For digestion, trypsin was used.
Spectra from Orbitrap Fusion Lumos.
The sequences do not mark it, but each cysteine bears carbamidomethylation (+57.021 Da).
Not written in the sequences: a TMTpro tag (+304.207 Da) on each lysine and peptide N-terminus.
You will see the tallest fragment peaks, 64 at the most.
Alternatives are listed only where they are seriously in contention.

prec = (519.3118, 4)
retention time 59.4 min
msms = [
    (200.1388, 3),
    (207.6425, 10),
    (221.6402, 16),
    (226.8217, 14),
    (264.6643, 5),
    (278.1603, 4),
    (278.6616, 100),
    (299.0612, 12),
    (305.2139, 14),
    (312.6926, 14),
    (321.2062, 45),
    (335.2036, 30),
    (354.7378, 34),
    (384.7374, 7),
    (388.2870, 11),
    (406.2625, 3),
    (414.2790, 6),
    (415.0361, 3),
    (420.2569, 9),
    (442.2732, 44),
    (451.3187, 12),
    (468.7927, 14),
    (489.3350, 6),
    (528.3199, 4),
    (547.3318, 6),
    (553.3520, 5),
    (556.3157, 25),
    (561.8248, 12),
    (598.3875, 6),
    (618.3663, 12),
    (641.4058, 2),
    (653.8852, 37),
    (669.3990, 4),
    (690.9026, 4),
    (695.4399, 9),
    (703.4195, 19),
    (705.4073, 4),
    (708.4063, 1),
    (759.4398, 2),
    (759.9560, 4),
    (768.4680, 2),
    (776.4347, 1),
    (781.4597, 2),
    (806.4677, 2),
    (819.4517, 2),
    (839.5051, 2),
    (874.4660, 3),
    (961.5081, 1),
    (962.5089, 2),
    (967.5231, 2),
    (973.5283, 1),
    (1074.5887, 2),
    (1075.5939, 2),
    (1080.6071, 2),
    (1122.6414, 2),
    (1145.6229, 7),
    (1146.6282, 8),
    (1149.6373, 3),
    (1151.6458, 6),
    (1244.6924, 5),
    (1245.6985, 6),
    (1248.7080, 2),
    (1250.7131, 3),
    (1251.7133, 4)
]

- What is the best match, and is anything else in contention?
  HNIVAIADIDTRK
Confidence in the match: very strong, 99%
Close rivals: none found

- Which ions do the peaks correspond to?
  221.6402: b1 2+
278.6616: b2 2+
305.2139: intact tag
335.2036: b3 2+
354.7378: y3 2+
384.7374: b4 2+
414.2790: a1
420.2569: b5 2+
442.2732: b1
451.3187: y1
468.7927: y5 2+
528.3199: a2
556.3157: b2
561.8248: y7 2+
618.3663: y8 2+
641.4058: a3
653.8852: y9 2+
669.3990: b3
703.4195: y10 2+
759.9560: y11 2+
768.4680: b4
806.4677: y4-NH3
839.5051: b5
1122.6414: y7

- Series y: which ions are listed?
  y1, y3, y5, y7, y8, y9, y10 and y11.